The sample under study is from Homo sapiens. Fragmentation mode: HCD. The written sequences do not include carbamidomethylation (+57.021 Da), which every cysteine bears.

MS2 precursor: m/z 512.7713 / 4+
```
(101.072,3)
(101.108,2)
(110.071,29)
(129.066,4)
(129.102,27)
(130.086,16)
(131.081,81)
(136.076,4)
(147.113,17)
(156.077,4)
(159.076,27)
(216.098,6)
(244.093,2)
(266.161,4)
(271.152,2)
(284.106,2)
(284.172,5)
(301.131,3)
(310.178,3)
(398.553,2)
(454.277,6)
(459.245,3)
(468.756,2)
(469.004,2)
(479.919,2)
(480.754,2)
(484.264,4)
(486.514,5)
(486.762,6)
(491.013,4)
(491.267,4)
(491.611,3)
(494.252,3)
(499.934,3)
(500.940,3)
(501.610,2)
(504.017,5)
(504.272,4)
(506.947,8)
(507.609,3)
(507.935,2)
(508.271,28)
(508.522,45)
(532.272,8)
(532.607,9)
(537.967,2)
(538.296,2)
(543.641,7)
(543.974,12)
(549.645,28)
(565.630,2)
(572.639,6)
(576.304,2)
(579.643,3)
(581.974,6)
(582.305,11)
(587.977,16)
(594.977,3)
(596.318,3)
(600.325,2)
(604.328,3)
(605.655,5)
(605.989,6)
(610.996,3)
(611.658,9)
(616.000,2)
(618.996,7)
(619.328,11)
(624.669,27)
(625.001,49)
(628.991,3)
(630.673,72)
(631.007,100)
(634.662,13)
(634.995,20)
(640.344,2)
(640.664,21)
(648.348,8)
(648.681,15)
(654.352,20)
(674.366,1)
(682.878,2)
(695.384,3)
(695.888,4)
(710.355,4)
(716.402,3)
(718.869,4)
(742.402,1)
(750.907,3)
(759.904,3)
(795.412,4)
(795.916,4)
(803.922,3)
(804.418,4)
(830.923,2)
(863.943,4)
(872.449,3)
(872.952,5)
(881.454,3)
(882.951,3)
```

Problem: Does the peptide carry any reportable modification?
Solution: No, none.

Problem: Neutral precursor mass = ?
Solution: Applying (m/z − 1.00728) × 4 yields 2047.056 Da.

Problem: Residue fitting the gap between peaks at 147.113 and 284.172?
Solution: For a gap of 137.059, the match is histidine (H), with residue mass 137.059.

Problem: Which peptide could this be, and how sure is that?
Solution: SAGADTRPTVRPRNDVAHK
P(correct): 0.90

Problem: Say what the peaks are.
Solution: 101.072: int(AG-CO); 101.108: immonium K; 110.071: immonium H; 129.066: int(AG); 129.102: y1-H2O; 130.086: y1-NH3; 131.081: a2; 147.113: y1; 159.076: b2; 216.098: b3; 244.093: int(GAD); 266.161: y2-H2O; 271.152: int(RN); 284.172: y2; 454.277: y4; 468.756: y8 2+; 491.013: y18 4+; 491.267: y18 4+ isotope; 508.271: prec-H2O 4+; 508.522: prec-NH3 4+; 532.272: b15 3+; 532.607: b15 3+ isotope; 538.296: y9-NH3 2+; 549.645: y14 3+; 596.318: b12-H2O 2+; 630.673: y17 3+; 631.007: y17 3+ isotope; 634.662: b18 3+; 634.995: b18 3+ isotope; 654.352: y18 3+; 674.366: b13-H2O 2+; 695.384: y12 2+; 695.888: y12 2+ isotope; 882.951: b17 2+